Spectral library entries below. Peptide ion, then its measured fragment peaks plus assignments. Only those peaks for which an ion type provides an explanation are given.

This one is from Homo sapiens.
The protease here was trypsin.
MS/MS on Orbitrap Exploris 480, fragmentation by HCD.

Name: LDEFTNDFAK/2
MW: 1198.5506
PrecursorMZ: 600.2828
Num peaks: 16
120.081 41 F immonium
129.102 100 y1-H2O
130.086 16 y1-NH3
147.113 47 y1
200.140 9 y2-H2O
201.123 36 a2
218.150 9 y2
229.118 41 b2
358.164 9 b3
365.221 13 y3
480.245 11 y4
594.289 12 y5
695.335 31 y6
842.402 24 y7
971.446 21 y8
1086.469 25 y9
Reliability: 99%